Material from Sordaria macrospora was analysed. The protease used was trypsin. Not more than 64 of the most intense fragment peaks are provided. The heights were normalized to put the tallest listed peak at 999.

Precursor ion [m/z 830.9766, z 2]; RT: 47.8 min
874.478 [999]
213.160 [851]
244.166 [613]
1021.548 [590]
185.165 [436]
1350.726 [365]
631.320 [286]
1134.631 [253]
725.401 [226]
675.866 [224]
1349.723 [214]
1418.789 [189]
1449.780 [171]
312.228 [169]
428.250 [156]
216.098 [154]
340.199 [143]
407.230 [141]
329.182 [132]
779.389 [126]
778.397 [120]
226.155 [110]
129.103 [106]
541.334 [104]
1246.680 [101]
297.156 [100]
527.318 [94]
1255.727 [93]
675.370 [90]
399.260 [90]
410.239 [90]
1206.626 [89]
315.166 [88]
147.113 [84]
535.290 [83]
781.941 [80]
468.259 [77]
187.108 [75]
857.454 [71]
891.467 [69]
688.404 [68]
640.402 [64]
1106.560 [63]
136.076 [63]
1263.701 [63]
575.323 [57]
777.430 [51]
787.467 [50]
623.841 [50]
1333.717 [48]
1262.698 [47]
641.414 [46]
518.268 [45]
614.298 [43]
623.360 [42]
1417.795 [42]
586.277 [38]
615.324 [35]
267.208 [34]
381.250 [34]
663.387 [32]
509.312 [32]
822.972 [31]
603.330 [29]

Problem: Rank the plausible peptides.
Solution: VLVSQLFPNKQYPK - 99%

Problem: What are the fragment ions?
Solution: 147.113 [y_1], 244.166 [y_2], 407.230 [y_3], 535.290 [y_4], 663.387 [y_5], 777.430 [y_6], 874.478 [y_7], 1021.548 [y_8], 1134.631 [y_9], 1262.698 [y_10], 1349.723 [y_11], 675.370 [y_11(2+)], 213.160 [b_2], 312.228 [b_3], 399.260 [b_4], 527.318 [b_5], 640.402 [b_6], 787.467 [b_7], 1417.795 [b_12], 129.103 [y_1-H2O], 226.155 [y_2-H2O], 518.268 [y_4-NH3], 857.454 [y_7-NH3], 381.250 [b_4-H2O], 509.312 [b_5-H2O], 185.165 [a_2], 187.108 [int. VS], 216.098 [int. SQ], 297.156 [int. VSQ-H2O], 315.166 [int. VSQ], 329.182 [int. SQL], 340.199 [int. PNK], 428.250 [int. LVSQ], 468.259 [int. PNKQ], 631.320 [int. PNKQY], 136.076 [immonium Y], 1263.701 [y_10 13C]

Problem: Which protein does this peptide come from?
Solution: Methionine aminopeptidase 2 (SMACR_05580, A0A8S8ZGL3), residues 75 to 88.

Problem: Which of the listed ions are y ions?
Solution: y1, y2, y3, y4, y5, y6, y7, y8, y9, y10 and y11.